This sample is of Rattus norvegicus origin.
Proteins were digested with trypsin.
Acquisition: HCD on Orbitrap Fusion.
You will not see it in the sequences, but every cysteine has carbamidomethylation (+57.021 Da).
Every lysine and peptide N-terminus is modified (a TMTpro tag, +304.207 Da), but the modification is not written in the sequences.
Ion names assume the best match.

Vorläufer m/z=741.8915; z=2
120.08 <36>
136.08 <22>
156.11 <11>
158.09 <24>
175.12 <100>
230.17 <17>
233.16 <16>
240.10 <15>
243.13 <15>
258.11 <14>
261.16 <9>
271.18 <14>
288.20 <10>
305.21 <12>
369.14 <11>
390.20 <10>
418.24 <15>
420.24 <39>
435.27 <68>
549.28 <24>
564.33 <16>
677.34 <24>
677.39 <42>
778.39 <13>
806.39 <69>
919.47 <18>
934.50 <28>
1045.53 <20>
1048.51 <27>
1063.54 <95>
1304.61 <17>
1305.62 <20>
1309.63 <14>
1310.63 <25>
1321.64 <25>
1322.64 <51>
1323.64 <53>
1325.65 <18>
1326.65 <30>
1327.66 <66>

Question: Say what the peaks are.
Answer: imm F 120.08, y1-17 158.09, y1 175.12, internal-FL-28 233.16, internal-EQ-18 240.10, internal-EI 243.13, internal-EQ 258.11, internal-FL 261.16, y2-17 271.18, y2 288.20, tag ion 305.21, internal-IEF 390.20, y3-17 418.24, b1 420.24, y3 435.27, b2 549.28, b3 677.34, y5 677.39, a4 778.39, b4 806.39, b5 919.47, y7 934.50, y8-18 1045.53, b6 1048.51, y8 1063.54

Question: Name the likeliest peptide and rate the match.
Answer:
1. DEQEIEFLR	99%

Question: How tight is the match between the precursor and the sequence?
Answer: Compared with the calculated m/z (741.8916), the error amounts to -0.1 ppm.